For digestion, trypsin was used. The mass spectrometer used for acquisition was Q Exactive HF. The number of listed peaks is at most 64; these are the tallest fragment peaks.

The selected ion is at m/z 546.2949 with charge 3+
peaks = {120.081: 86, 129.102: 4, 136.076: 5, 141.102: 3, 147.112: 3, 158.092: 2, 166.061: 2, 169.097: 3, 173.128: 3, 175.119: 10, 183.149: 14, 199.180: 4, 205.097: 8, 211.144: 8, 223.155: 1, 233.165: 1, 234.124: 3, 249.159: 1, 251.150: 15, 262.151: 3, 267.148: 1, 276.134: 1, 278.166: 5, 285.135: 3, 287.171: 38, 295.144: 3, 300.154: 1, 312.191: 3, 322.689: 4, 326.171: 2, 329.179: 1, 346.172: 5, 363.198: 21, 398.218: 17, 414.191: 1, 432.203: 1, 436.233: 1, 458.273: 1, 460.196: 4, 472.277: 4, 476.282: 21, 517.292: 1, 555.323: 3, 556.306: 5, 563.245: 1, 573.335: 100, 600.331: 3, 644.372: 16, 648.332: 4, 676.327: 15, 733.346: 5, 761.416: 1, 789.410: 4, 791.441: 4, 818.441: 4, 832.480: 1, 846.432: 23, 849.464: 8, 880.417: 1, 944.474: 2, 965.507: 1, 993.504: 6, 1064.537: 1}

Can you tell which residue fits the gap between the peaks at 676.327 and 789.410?
The spacing comes out at 113.083. That corresponds to leucine or isoleucine (L/I), residue mass 113.084.

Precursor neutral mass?
(m/z − 1.00728) × 3 = 1635.863 Da.

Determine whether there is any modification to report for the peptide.
Negative.

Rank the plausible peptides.
- LHFFMIGFAPLTSR	almost certain

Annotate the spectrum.
175.119 (y1), 262.151 (y2), 363.198 (y3), 476.282 (y4), 573.335 (y5), 287.171 (y5++), 644.372 (y6), 322.689 (y6++), 791.441 (y7), 251.150 (b2), 398.218 (b3), 676.327 (b5), 789.410 (b6), 846.432 (b7), 993.504 (b8), 1064.537 (b9), 158.092 (y1-NH3), 346.172 (y3-NH3), 458.273 (y4-H2O), 555.323 (y5-H2O), 556.306 (y5-NH3), 278.166 (y5-H2O++), 223.155 (a2), 648.332 (a5), 761.416 (a6), 818.441 (a7), 965.507 (a8), 141.102 (AP-CO internal), 169.097 (AP internal), 183.149 (PL-CO internal), 205.097 (GF internal), 211.144 (PL internal), 267.148 (FF-CO internal), 276.134 (GFA internal), 285.135 (HF internal), 295.144 (FF internal), 312.191 (PLT internal), 432.203 (HFF internal), 563.245 (HFFM internal), 120.081 (Imm-F)

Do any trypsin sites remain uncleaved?
No missed sites.

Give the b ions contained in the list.
b2, b3, b5, b6, b7, b8 and b9.